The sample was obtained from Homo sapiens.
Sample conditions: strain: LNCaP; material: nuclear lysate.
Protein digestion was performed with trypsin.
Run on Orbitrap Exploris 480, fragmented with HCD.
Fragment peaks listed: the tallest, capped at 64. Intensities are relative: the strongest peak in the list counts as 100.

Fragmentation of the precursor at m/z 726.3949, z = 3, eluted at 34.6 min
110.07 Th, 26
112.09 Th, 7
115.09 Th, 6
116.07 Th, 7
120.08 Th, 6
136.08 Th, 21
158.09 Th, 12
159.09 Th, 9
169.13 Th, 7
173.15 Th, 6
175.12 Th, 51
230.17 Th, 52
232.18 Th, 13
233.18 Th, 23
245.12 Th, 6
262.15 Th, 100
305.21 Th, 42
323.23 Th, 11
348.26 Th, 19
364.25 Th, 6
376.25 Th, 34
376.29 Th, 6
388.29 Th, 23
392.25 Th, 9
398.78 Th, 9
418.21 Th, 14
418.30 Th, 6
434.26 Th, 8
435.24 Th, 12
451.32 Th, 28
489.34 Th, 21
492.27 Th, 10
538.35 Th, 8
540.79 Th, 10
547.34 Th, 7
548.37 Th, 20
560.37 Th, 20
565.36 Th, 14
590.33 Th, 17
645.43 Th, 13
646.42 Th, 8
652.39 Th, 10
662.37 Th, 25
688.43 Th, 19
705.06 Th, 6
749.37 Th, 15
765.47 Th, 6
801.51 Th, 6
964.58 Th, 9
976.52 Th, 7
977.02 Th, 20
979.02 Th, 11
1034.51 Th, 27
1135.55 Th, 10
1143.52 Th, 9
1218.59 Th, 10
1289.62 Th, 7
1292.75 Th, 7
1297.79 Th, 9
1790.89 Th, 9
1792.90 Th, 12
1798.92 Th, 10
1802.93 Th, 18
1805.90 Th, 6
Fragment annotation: 175.12 is y1, 435.24 is y3, 749.37 is y5, 1034.51 is y8, 1135.55 is y9, 392.25 is b1, 158.09 is y1-NH3, 418.21 is y3-NH3, 1218.59 is y10-CH4SO, 1289.62 is y11-CH4SO, 364.25 is a1, 705.06 is precursor-CH4SO+++, 112.09 is immonium R-NH3, 136.08 is immonium Y, 159.09 is immonium W, 305.21 is intact tag
Interpretation: [+304.2071]-SK[+304.2071]AM[+15.9949]TGVEQWPYR
ID confidence: secure
Elemental formula: C85[13C]14H155N21[15N]4O27S
Error: +1.5 ppm
Observed mass: 2176.163 Da
Order taken from the database: K2-M4, G6-E8, Q9-W10, P11-Y12